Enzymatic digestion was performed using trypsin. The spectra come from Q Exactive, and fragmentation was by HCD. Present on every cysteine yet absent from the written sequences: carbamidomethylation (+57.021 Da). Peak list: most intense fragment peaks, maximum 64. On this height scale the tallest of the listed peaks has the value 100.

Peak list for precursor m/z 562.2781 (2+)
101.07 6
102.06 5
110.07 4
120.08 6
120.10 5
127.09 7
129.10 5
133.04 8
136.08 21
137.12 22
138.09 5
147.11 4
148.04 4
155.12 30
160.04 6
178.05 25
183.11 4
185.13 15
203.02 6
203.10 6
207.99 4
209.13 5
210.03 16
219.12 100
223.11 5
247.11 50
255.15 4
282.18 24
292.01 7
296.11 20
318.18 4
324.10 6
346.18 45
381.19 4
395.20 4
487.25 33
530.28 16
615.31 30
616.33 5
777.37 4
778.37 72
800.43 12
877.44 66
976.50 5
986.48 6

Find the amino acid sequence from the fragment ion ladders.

The 2+ precursor ion, m/z 562.2781, has neutral mass 1122.542 Da.

y series read C-terminus first; origin at water plus a proton (19.018):
y1 185.13: +166.11 = R(+10.01)
y? 487.25: +302.12 = residues not identified by this step
y? 615.31: +128.06 = Q
y? 778.37: +163.06 = Y
y? 877.44: +99.07 = V
y? 976.50: +99.06 = V
Subtract the last y ion from the whole peptide (MH+): 147.05 = M(+15.99)

b fragments, read from the N-terminus, starting with one proton (1.007):
b2 247.11: +246.10 = possibly M(+15.99) + V (order not shown)
b3 346.18: +99.07 = V

So far the sequence reads M[+15.9949]VVYQ{302.12}R[+10.0083], with masses in place of the unread parts.

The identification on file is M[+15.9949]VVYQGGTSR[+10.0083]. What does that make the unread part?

GGTS accounts for the 302.12 gap (calc. 302.123).
Whole peptide: calculated 1122.537 Da, measured 1122.542.

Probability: 99%
Matched peaks:
185.13	y1
487.25	y5
615.31	y6
778.37	y7
877.44	y8
976.50	y9
247.11	b2
346.18	b3
183.11	b2-CH4SO
282.18	b3-CH4SO
219.12	a2
318.18	a3
530.28	p-CH4SO 2+
101.07	immonium Q
136.08	immonium Y